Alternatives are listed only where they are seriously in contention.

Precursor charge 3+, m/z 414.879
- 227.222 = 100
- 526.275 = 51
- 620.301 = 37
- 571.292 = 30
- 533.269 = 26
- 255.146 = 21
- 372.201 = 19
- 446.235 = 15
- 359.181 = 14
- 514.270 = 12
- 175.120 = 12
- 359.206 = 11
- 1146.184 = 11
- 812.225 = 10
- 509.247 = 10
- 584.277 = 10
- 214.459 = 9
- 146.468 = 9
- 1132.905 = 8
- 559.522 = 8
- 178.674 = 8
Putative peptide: TNRPGPSSSSPR (confidence 99%)
PTMs: none
Elemental formula: C49H83N19O19
Theoretical neutral mass: 1241.6113 Da
Share of listed intensity explained: 60%
Bonds covered: 9 of 11
Protein's organism: Danio rerio
Explained peaks:
y1: 175.120
y2-NH3: 255.146
y7++: 359.181
y3: 359.206
b3: 372.201
y4: 446.235
b5-NH3: 509.247
y10++: 514.270
b5: 526.275
y5: 533.269
y11++: 571.292
y6: 620.301

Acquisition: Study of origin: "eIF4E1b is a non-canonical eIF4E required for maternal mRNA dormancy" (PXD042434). The biological material was derived from Danio rerio. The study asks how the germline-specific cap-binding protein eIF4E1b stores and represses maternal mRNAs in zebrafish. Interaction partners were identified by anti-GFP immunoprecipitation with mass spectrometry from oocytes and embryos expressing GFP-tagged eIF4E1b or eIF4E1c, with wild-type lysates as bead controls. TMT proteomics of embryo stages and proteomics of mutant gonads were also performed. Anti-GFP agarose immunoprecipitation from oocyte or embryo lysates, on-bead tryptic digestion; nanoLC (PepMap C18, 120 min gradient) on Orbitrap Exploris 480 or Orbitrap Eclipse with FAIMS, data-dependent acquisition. Proteins were subjected to digestion with trypsin. Fragmentation: HCD.